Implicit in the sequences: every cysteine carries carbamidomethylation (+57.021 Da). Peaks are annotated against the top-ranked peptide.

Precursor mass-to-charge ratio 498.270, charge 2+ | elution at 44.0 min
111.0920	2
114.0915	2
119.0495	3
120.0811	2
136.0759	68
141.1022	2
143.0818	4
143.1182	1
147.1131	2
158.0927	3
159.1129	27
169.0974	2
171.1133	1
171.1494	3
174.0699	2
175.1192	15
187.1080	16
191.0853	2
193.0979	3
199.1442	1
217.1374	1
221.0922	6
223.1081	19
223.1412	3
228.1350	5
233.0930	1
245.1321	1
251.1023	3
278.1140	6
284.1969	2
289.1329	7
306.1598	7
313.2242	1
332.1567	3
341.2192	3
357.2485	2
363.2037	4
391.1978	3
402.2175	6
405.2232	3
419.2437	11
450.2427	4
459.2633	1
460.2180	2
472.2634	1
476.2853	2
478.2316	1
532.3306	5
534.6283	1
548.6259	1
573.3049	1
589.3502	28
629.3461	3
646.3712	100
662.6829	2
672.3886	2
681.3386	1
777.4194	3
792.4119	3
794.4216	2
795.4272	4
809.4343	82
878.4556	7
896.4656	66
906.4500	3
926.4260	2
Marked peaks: 175.1192 is y1, 306.1598 is y2, 419.2437 is y3, 532.3306 is y4, 589.3502 is y5, 646.3712 is y6, 809.4343 is y7, 405.2232 is y7++, 896.4656 is y8, 187.1080 is b2, 158.0927 is y1-NH3, 289.1329 is y2-NH3, 402.2175 is y3-NH3, 629.3461 is y6-NH3, 792.4119 is y7-NH3, 878.4556 is y8-H2O, 169.0974 is b2-H2O, 332.1567 is b3-H2O, 159.1129 is a2, 143.1182 is internal GL-CO, 171.1133 is internal GL, 193.0979 is internal YG-CO, 217.1374 is internal LM-CO, 221.0922 is internal YG, 223.1081 is internal SY-CO, 228.1350 is internal GGL, 233.0930 is internal SY-H2O, 245.1321 is internal LM, 251.1023 is internal SY, 278.1140 is internal YGG, 284.1969 is internal GLL, 341.2192 is internal GGLL, 391.1978 is internal YGGL, 136.0759 is immonium Y
Leading candidate: VSYGGLLMR 99%
PTMs: none; Explained intensity: 88%; Cleavages seen: 8 of 8; Species: Homo sapiens; Measured neutral mass: 994.525 Da; Residues whose order the peaks leave open: none

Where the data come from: In terms of species, the sample is from Homo sapiens. Fragmentation by HCD.